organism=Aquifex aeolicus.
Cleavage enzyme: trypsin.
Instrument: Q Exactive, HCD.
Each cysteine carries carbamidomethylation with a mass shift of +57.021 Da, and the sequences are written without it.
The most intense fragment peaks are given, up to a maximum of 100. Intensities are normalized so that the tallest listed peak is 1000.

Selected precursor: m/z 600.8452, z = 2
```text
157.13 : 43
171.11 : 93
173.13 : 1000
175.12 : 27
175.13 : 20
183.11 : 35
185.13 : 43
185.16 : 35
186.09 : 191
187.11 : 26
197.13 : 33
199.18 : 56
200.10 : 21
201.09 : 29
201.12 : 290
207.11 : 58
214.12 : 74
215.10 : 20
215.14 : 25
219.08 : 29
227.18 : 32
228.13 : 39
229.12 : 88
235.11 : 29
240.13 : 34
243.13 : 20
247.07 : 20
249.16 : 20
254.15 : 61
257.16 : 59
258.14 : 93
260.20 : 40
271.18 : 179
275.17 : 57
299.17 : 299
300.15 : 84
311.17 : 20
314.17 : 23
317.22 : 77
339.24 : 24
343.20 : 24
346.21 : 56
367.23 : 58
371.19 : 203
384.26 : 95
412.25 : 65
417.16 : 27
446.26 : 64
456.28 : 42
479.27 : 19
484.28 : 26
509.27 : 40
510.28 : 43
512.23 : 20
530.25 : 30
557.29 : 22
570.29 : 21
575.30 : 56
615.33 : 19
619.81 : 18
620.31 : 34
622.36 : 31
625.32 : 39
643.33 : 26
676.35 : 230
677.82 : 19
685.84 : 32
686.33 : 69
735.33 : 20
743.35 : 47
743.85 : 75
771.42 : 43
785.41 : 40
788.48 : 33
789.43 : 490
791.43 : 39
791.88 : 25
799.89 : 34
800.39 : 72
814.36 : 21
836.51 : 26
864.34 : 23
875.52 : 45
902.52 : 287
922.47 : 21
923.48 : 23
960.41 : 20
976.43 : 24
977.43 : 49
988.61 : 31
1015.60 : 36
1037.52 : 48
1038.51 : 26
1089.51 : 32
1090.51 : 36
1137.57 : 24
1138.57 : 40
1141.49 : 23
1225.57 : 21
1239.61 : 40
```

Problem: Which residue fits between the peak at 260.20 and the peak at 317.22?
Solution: gap=57.02; residue=glycine (G); residue mass=57.02

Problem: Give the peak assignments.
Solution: 186.09 b(3), 260.20 y(2), 271.18 a(4), 299.17 b(4), 317.22 y(3), 384.26 a(5), 412.25 b(5), 417.16 int. TEEG, 446.26 y(4), 557.29 y(5)-H2O, 575.30 y(5), 676.35 y(6), 771.42 y(7)-H2O, 789.43 y(7), 902.52 y(8), 923.48 b(10)-H2O, 1015.60 y(9)

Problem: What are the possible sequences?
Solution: GGALILTEEGIK
Match confidence: 0.99
Probably co-isolated: TVIDMTTNHYLYAQK (3+, m/z 599.97): 201.12 b(2), 275.17 y(2), 346.21 y(3), 509.27 y(4), 622.36 y(5), 785.41 y(6), 922.47 y(7), 1137.57 y(9)